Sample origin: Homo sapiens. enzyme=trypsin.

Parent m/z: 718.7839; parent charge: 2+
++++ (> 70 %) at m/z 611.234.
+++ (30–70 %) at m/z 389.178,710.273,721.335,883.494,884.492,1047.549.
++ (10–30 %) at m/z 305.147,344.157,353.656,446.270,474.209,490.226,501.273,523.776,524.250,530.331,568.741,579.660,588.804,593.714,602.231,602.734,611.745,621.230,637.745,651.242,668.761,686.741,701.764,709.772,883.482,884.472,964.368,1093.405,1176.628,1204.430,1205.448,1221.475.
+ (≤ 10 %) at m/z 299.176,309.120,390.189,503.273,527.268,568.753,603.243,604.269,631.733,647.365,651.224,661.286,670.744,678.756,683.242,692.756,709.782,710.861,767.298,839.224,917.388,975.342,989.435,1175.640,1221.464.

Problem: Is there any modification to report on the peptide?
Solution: Yes, it bears phosphorylation on Y5 and carbamidomethylation on C6.

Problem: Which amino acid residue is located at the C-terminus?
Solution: Lysine, i.e. K.

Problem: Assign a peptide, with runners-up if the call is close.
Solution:
1. TNQEY(ph)C(cam)DWIK	high

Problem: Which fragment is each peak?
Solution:
y3	446.270
y5	721.335
y6	964.368
y7	1093.405
y8	1221.464
y8++	611.234
b3	344.157
y8-NH3	1204.430
y8-H2O++	602.231
prec-H2O++	709.772
prec-NH3++	710.273
y8-H2O++ 13C	602.734

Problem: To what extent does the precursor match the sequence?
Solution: Computed m/z 718.7812, giving +3.7 ppm error.

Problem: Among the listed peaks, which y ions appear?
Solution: y3, y5, y6, y7 and y8.

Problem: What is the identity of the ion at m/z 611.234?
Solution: m/z 611.234, ion y8++, the last 8 residues (QEYCDWIK), charge 2+.

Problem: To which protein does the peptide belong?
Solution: Ubiquitin thioesterase OTU1 (YOD1, Q5VVQ6), residues 205 to 214.